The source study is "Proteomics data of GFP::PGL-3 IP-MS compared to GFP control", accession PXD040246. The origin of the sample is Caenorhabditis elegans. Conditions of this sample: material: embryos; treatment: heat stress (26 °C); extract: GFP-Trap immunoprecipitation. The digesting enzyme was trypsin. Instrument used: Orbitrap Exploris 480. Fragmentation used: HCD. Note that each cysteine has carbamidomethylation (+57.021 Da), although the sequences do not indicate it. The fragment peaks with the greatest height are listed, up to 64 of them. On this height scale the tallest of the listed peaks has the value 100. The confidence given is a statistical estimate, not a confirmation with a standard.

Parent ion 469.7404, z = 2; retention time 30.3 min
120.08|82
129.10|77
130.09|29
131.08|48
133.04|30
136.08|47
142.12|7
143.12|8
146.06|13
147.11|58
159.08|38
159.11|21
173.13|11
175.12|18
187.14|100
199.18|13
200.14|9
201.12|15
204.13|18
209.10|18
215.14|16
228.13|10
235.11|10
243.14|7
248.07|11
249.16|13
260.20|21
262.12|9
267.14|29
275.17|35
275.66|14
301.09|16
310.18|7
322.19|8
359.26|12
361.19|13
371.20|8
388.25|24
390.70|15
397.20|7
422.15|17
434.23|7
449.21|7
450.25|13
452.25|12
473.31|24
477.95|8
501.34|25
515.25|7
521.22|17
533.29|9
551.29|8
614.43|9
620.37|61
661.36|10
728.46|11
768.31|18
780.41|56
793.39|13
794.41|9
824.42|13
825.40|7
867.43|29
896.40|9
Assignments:
120.08,immonium F
129.10,y(1)-H2O+
620.37,y(5)+
147.11,y(1)+
780.41,y(6)+
131.08,a(2)+
159.08,b(2)+
133.04,immonium C(cam)
130.09,y(1)-NH3+
867.43,y(7)+
473.31,y(4)+
260.20,y(2)+
422.15,internal CFN
521.22,internal CFNV
301.09,b(3)-H2O+
390.70,y(6)++
361.19,internal FNV
359.26,y(3)+
Proposed peptides:
1) ASCFNVLK: 99%
Mods: only the fixed ones; Elemental formula: C41H67N11O12S; Theoretical neutral mass: 937.4691 Da; Cleavages seen: 7 of 7; Species: Caenorhabditis elegans